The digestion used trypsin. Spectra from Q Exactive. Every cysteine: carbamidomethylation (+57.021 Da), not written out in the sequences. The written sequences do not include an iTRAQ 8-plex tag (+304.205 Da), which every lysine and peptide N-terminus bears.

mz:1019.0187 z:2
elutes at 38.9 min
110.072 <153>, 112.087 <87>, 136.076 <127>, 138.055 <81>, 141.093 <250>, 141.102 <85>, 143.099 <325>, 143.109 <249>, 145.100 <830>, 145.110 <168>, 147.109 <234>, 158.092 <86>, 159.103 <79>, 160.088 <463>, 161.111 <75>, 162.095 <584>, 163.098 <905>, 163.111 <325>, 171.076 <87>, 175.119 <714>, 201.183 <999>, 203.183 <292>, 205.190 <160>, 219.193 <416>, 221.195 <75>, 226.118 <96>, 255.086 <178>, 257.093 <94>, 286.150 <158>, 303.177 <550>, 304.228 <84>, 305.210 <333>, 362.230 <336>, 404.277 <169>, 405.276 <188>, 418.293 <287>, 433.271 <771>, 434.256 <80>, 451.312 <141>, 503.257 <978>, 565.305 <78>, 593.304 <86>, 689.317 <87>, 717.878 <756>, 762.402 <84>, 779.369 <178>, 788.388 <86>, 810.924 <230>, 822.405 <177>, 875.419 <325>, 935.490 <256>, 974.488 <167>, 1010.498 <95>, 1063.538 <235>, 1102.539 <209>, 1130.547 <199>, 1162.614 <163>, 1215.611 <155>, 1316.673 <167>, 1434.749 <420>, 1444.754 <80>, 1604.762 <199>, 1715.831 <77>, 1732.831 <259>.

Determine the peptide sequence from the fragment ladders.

In neutral form, the 2+ precursor at m/z 1019.0187 has a mass of 2036.023 Da.

With water plus a proton (19.018) as the starting point, the y ladder from the C-terminus reads:
y1 175.119: +156.101 = R
y2 303.177: +128.058 = Q
y4 503.257: +200.080 = a mass that would fit A + E
y(n) 689.317: +186.060 = a mass that would fit W, or A + D, or E + G
y(n) 788.388: +99.071 = V
y(n) 875.419: +87.031 = S
y(n) 974.488: +99.069 = V
y(n) 1102.539: +128.051 = Q
y(n) 1316.673: +214.134 = a mass that would fit L/I + T
y(n) 1604.762: +288.089 = a mass that would fit C(+57.02) + Q
Subtract the last y ion from the whole peptide (MH+): 432.27 = Q with the terminal +304.21

b fragments, read from the N-terminus, starting with one proton (1.007):
b1 433.271: +432.264 = Q with the terminal +304.21
b2 593.304: +160.033 = C(+57.02)
b4 822.405: +229.101 = a mass that would fit Q + T
b5 935.490: +113.085 = L/I
b6 1063.538: +128.048 = Q
b7 1162.614: +99.076 = V

From b 593.304, y 1316.673 and the neutral mass: 128.06 = Q
From b 822.405, y 1316.673 and the neutral mass: 101.04 = T

Combined: QCQTLQVSV<186.060><200.080>QR. These steps give only the mass of each gap. L stands for leucine or isoleucine, which have the same mass.

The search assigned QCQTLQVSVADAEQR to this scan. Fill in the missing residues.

The gap of 186.060 is AD, calculated 186.064.
The gap of 200.080 is AE, calculated 200.080.
Its calculated mass is 2036.026 Da, and the precursor gives 2036.023.

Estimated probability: 0.99
Peak annotations: 112.087 is immonium R-NH3, 158.092 is y1-NH3, 175.119 is y1, 286.150 is y2-NH3, 303.177 is y2, 305.210 is cleaved tag, 405.276 is a1, 433.271 is b1, 503.257 is y4, 565.305 is a2, 593.304 is b2, 689.317 is y6, 788.388 is y7, 822.405 is b4, 875.419 is y8, 935.490 is b5, 974.488 is y9, 1010.498 is precursor-NH3^2, 1063.538 is b6, 1102.539 is y10, 1162.614 is b7, 1316.673 is y12, 1444.754 is y13, 1604.762 is y14